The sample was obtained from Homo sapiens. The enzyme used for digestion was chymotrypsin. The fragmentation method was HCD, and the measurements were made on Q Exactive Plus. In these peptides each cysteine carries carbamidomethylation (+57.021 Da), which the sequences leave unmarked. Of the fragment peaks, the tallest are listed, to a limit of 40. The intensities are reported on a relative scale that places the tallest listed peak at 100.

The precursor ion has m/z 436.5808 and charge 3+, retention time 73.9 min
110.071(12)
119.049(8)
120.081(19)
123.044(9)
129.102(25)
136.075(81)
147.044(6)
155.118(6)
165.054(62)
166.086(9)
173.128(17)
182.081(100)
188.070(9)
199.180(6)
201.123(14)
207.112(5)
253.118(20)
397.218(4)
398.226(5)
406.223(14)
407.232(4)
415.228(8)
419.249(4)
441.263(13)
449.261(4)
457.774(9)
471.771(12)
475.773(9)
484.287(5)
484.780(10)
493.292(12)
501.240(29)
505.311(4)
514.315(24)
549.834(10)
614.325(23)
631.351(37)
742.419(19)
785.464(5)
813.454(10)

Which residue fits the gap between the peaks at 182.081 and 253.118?
The peaks are 71.037 apart, matching alanine (A) with residue mass 71.037.

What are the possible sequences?
RQTDLKSLIAY (0.99)

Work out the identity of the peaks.
182.081 = y1 | 136.075 = immonium Y | 501.240 = b4 | 614.325 = b5 | 253.118 = y2 | 742.419 = b6 | 173.128 = internal SL-CO | 201.123 = internal SL | 406.223 = b7-H2O(2+) | 471.771 = b8(2+) | 415.228 = b7(2+)

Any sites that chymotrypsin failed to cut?
2; cleavage was missed after L5 and L8.

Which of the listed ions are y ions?
y1 and y2.

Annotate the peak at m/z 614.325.
The m/z 614.325 peak is b5, meaning the first 5 residues (RQTDL), charge 1+.